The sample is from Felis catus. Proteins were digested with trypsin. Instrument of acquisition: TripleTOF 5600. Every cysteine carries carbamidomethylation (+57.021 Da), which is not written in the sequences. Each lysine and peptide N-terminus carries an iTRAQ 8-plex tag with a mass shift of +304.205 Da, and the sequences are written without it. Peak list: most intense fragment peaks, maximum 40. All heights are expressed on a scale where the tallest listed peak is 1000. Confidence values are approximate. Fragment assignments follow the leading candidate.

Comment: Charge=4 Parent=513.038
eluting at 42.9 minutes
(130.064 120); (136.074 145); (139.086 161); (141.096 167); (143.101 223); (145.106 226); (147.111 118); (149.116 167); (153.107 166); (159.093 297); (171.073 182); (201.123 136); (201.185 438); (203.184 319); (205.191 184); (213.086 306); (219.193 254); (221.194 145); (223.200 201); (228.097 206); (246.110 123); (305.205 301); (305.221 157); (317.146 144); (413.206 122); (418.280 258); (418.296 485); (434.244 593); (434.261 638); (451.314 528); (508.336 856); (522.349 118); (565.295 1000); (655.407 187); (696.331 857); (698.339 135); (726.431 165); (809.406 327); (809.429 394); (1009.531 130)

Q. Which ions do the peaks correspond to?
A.
201.123 int(VT)
317.146 int(TSGA)
434.261 b1
451.314 y1
508.336 y2
565.295 b2
655.407 y3
696.331 b3
726.431 y4
809.429 b4
1009.531 b6

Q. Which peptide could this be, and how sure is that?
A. EMMLVTSGAVAFGK
Assignment confidence: firm, 99%